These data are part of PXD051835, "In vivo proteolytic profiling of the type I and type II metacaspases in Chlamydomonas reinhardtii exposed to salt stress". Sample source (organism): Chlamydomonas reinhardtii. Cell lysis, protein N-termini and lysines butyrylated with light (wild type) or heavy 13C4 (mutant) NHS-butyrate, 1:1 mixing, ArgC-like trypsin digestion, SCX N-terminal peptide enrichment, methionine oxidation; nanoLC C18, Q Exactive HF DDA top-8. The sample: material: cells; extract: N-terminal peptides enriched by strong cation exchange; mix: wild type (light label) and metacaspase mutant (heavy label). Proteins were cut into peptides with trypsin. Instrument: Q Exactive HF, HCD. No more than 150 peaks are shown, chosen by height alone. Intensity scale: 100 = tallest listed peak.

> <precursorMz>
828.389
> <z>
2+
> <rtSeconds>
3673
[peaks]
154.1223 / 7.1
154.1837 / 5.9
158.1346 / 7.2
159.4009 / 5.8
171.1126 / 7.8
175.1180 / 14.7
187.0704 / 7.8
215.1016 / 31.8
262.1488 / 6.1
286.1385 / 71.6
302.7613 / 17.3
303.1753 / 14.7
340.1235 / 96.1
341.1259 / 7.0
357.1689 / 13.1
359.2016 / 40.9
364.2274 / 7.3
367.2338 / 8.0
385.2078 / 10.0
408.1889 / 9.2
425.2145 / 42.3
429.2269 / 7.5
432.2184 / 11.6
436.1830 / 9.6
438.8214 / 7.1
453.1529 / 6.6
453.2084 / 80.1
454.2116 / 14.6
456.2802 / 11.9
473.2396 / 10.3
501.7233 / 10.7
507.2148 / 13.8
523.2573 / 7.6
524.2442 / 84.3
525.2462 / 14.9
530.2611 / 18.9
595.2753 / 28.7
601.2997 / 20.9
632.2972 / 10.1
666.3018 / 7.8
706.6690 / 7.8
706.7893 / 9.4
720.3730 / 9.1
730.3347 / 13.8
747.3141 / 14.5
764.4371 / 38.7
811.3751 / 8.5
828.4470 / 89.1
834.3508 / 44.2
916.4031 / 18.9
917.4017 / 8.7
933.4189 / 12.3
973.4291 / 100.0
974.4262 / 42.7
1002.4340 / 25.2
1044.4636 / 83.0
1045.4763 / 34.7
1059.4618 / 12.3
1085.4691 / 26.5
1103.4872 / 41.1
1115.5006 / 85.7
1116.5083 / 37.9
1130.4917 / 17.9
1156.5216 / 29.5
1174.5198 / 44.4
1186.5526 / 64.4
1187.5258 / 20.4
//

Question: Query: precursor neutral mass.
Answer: Subtract 1.00728 from the m/z and multiply the result by 2: 1654.763 Da.

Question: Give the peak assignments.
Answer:
m/z 973.4291: y10
m/z 340.1235: b4-17
m/z 1115.5006: y12
m/z 524.2442: b6-17
m/z 1044.4636: y11
m/z 453.2084: b5-17
m/z 974.4262: y10 iso1
m/z 359.2016: y3
m/z 1116.5083: y12 iso1
m/z 1045.4763: y11 iso1
m/z 595.2753: b7-17
m/z 601.2997: y6
m/z 916.4031: y9
m/z 530.2611: y5
m/z 525.2462: b6-17 iso1
m/z 175.1180: y1
m/z 454.2116: b5-17 iso1
m/z 730.3347: y7
m/z 473.2396: y4
m/z 917.4017: y9 iso1
m/z 187.0704: int. GE
m/z 171.1126: int. GL
m/z 523.2573: b6-18
m/z 341.1259: b4-17 iso1
m/z 262.1488: y2

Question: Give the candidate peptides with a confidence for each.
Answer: QGNGLAAAGGEEAGNPSR
Est. probability: 0.99

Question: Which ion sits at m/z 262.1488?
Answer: The ion y2 accounts for m/z 262.1488: the last 2 residues (SR), charge 1+.

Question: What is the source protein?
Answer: RAP domain-containing protein (CHLRE_06g262650v5, A0A2K3DMU1), residues 1327 to 1344.